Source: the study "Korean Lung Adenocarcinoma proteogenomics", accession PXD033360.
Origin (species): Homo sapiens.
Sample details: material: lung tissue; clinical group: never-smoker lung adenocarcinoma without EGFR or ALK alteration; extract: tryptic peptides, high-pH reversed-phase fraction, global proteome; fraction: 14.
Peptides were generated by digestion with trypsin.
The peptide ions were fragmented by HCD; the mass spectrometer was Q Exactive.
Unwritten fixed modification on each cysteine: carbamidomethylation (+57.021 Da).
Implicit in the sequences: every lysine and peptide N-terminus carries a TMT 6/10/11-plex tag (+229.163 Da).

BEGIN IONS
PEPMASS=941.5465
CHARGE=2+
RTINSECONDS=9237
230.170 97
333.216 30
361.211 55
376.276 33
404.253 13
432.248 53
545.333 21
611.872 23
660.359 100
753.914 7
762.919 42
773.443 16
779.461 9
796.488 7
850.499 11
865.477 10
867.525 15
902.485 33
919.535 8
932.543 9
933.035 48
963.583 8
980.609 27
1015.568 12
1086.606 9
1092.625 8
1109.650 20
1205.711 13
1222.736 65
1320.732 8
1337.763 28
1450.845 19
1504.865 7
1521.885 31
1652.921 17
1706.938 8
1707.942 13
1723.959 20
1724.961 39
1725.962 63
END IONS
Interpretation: MALDIEIATYRK
Probability correct: 0.99
Modified residues: only the fixed ones
Molecular formula: C79[13C]8H146N18[15N]2O23S
Precursor error: -0.8 ppm
Explained intensity: 79%
Backbone bonds with an ion: 9 of 11
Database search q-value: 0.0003
Order taken from the database: T9-R11
Ion assignments: 376.276 [y(1) +K]; 796.488 [y(4) +TYR]; 867.525 [y(5) +A]; 980.609 [y(6) +I]; 1109.650 [y(7) +E]; 1222.736 [y(8) +I]; 611.872 [y(8) 2+]; 1337.763 [y(9) +D]; 1450.845 [y(10) +L]; 1521.885 [y(11) +A]; 361.211 [b(1) +M]; 432.248 [b(2) +A]; 545.333 [b(3) +L]; 660.359 [b(4) +D]; 773.443 [b(5) +I]; 902.485 [b(6) +E]; 1015.568 [b(7) +I]; 1086.606 [b(8) +A]; 753.914 [b(11) 2+ +TYR]; 779.461 [y(4)-NH3]; 850.499 [y(5)-NH3]; 963.583 [y(6)-NH3]; 1092.625 [y(7)-NH3]; 1205.711 [y(8)-NH3]; 1320.732 [y(9)-NH3]; 1504.865 [y(11)-NH3]; 333.216 [a(1)]; 404.253 [a(2)]; 932.543 [precursor-H2O 2+]; 933.035 [precursor-NH3 2+]; 230.170 [intact tag]